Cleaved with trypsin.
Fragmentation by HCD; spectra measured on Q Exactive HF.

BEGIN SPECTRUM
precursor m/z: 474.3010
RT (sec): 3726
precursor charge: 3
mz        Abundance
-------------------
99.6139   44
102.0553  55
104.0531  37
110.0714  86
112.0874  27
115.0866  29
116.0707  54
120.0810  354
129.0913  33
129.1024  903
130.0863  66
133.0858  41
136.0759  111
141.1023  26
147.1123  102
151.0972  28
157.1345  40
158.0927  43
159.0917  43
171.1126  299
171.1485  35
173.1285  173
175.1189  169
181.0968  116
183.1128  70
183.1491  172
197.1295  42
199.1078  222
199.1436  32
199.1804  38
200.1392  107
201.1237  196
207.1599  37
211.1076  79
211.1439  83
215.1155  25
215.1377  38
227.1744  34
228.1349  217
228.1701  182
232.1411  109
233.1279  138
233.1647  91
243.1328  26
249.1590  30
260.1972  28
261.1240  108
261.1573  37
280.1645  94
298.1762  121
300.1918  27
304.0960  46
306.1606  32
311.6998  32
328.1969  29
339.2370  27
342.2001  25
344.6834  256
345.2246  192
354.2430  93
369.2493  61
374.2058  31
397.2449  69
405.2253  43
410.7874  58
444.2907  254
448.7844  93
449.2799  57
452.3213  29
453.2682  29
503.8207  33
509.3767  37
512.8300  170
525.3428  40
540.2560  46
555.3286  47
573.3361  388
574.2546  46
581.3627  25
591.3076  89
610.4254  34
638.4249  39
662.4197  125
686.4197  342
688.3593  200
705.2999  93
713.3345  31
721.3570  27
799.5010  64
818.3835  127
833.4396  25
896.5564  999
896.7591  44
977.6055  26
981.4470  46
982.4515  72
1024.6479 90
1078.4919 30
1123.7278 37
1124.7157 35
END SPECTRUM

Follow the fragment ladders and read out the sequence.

With m/z 474.3010 and charge 3+, the precursor has a neutral mass of 1419.881 Da.

Take water plus a proton (19.018) as the start and read the y series from the C-terminus:
y1 175.1189: +156.1011 = R
y2 232.1411: +57.0222 = G
y3 345.2246: +113.0835 = L/I
y4 444.2907: +99.0661 = V
y5 573.3361: +129.0454 = E
y6 686.4197: +113.0836 = L/I
y7 799.5010: +113.0813 = L/I
y8 896.5564: +97.0554 = P
y9 1024.6479: +128.0915 = K
y10 1123.7278: +99.0799 = V
From the last y ion up to MH+: 297.16 = an unresolved gap

b series, read from the N-terminus, beginning at a proton (1.007):
b2 199.1078: +198.1005 = a gap, perhaps P + T
b3 298.1762: +99.0684 = V
b4 397.2449: +99.0687 = V
b5 525.3428: +128.0979 = K
b? 977.6055: +452.2627 = an unresolved gap

Reading, N- to C-terminus: [198.1005 Da]VVKPLLEVLGR (unresolved stretches are given as masses). Any L could be I.

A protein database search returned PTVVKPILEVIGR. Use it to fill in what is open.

PT accounts for the 198.1005 gap (calc. 198.100).
Calculated mass 1419.881 Da; observed 1419.881 Da.

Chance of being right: 99%
Fragment matches:
immonium E: 102.0553
immonium R-NH3: 112.0874
y1-NH3: 158.0927
a2: 171.1126
internal VV-CO: 171.1485
internal TV-CO: 173.1285
y1: 175.1189
b2-H2O: 181.0968
internal TV-H2O: 183.1128
internal PI-CO: 183.1491
b2: 199.1078
internal VV: 199.1436
internal IL-CO: 199.1804
internal TV: 201.1237
internal PI: 211.1439
y2-NH3: 215.1155
internal LE-CO: 215.1377
internal IL: 227.1744
internal VK: 228.1701
y2: 232.1411
internal LE: 243.1328
b3-H2O: 280.1645
b3: 298.1762
internal TVV: 300.1918
b6 2+: 311.6998
y3-NH3: 328.1969
internal KPI: 339.2370
internal LEV: 342.2001
y3: 345.2246
a4: 369.2493
b4: 397.2449
y4: 444.2907
y8 2+: 448.7844
internal KPIL: 452.3213
internal PILE: 453.2682
y9-H2O 2+: 503.8207
y9 2+: 512.8300
b5: 525.3428
y5-H2O: 555.3286
y5: 573.3361
y12 2+: 662.4197
y6: 686.4197
y7: 799.5010
y8: 896.5564
b9: 977.6055
y9: 1024.6479
y10: 1123.7278